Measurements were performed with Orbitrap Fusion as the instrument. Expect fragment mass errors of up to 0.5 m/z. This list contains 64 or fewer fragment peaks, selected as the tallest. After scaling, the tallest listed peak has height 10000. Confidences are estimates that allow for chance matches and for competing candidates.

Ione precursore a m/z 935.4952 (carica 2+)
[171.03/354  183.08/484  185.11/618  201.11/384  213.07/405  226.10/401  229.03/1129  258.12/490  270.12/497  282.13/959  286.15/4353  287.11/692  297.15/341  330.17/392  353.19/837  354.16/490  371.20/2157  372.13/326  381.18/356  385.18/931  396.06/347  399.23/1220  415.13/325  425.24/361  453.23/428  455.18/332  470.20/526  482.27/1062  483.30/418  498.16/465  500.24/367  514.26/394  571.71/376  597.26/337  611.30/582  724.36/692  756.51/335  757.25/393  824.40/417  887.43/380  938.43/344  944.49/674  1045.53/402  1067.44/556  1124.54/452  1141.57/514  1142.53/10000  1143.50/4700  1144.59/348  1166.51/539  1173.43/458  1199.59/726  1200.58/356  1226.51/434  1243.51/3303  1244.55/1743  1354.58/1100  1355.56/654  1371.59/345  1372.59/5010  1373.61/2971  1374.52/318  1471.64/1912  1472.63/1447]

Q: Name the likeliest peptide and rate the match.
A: LDGLVETPTGYIESLPR[+10.0083], probability 0.99

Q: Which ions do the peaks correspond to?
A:
185.11  y1
201.11  a2
229.03  b2
258.12  a3
282.13  y2
286.15  b3
371.20  a4
381.18  b4-18
399.23  b4
470.20  a5
482.27  y4
483.30  y4+i
498.16  b5
611.30  y5
724.36  y6
887.43  y7
944.49  y8
1045.53  y9
1124.54  y10-18
1142.53  y10
1143.50  y10+i
1226.51  y11-17
1243.51  y11
1244.55  y11+i
1354.58  y12-18
1372.59  y12
1373.61  y12+i
1471.64  y13
1472.63  y13+i